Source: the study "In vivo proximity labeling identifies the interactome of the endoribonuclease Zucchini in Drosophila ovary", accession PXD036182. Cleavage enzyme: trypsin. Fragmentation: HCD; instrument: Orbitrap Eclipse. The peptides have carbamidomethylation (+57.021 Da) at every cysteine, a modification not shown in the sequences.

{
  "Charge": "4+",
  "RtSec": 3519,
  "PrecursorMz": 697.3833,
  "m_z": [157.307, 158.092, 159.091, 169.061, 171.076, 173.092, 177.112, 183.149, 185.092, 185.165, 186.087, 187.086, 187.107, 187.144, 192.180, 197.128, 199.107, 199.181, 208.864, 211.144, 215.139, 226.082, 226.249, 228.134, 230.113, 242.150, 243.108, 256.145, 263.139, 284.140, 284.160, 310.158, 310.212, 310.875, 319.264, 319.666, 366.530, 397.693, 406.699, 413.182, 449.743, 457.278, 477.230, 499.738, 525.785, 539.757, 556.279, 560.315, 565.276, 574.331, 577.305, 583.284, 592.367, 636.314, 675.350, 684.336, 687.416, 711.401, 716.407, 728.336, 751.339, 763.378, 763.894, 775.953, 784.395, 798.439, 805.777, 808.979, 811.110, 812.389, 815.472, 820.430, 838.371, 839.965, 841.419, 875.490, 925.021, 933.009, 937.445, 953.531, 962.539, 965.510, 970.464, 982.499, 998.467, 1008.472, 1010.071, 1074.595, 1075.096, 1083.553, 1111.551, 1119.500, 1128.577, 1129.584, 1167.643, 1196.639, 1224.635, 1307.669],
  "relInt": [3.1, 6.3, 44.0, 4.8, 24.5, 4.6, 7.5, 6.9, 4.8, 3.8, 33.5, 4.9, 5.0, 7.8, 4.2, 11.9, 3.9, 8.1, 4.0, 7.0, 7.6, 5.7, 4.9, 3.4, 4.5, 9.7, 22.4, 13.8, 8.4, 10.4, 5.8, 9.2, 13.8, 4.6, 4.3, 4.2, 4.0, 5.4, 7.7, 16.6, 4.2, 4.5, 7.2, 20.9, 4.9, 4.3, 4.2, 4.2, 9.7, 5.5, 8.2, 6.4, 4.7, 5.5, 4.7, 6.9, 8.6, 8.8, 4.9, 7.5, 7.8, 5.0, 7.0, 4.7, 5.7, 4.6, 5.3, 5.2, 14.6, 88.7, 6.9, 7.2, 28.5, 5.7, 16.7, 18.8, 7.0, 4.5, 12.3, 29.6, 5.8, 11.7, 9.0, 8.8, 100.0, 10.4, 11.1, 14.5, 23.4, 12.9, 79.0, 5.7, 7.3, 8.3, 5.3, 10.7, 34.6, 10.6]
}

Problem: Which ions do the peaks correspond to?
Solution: 592.37 [y10++], 839.97 [y14++], 560.32 [y14+++], 875.49 [y15++ +A], 925.02 [y16++ +V], 953.53 [y17++ +G], 1010.07 [y18++ +L], 1074.60 [y19++ +E], 1167.64 [y20++ +W], 811.11 [y21+++ +P], 186.09 [b2 +NA], 243.11 [b3 +G], 716.41 [y12-NH3++], 169.06 [b2-NH3], 226.08 [b3-NH3], 751.34 [b7-NH3], 158.09 [a2], 228.13 [int. GVA], 242.15 [int. AGL], 413.18 [int. PWE], 583.28 [int. PWELG], 159.09 [imm(W)], 1075.10 [y19++ iso1]

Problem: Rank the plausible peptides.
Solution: NAGLPWELGVAETHQVLVLNNLRSR (high, 99%)

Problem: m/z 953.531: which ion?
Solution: m/z 953.531 = y17++; the last 17 residues (GVAETHQVLVLNNLRSR), charge 2+.